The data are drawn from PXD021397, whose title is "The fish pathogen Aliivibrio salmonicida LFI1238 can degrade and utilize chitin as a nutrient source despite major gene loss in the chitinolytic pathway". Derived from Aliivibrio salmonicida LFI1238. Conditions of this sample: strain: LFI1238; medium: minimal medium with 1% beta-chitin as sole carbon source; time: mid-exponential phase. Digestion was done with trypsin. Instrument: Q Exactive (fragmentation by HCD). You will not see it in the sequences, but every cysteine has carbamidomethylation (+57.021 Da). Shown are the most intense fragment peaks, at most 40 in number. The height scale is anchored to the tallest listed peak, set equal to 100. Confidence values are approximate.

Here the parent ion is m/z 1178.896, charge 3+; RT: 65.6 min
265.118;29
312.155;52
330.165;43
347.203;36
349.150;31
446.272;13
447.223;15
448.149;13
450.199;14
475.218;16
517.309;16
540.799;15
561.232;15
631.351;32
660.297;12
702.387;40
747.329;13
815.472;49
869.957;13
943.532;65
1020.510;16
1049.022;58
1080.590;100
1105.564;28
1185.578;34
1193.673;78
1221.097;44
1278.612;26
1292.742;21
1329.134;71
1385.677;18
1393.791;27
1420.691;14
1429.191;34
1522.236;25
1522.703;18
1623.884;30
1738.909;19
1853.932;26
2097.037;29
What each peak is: {"y3 +TAR": 347.203, "y4 +V": 446.272, "y5 +A": 517.309, "y6 +N": 631.351, "y7 +A": 702.387, "y8 +L": 815.472, "y9 +Q": 943.532, "y10 +H": 1080.590, "y10 2+": 540.799, "y11 +L": 1193.673, "y12 +V": 1292.742, "y13 +T": 1393.791, "y15 +TE": 1623.884, "y16 +D": 1738.909, "y16 2+": 869.957, "y17 +D": 1853.932, "y18 2+ +W": 1020.510, "y19 +G": 2097.037, "y19 2+": 1049.022, "y20 2+ +I": 1105.564, "y21 2+ +C": 1185.578, "y22 2+ +A": 1221.097, "y23 2+ +D": 1278.612, "y24 2+ +T": 1329.134, "y25 2+ +I": 1385.677, "y26 2+ +S": 1429.191, "b3 +VET": 330.165, "y26-NH3 2+": 1420.691, "b3-H2O": 312.155, "b4-H2O": 475.218, "b6-H2O": 660.297, "b7-H2O": 747.329, "int(TY)": 265.118, "int(YGQ)": 349.150, "int(TDAC)": 448.149, "int(TYGQ)": 450.199}
Proposed sequence: VETYGQSITDACIGWDDTETVLHQLANAVTAR, very high, 98%
Mods: only the fixed ones
Chemical formula: C151H236N42O54S
Intensity explained: 94%
Bonds covered: 24 of 31
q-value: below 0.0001
Protein: Phospho-2-dehydro-3-deoxyheptonate aldolase (aroG, B6ER72)
Location: 316-347
Organism: Aliivibrio salmonicida
Measured neutral mass: 3533.666 Da
Residues the ladder does not order: V1-T3, Y4-Q6, T18-E19, T30-R32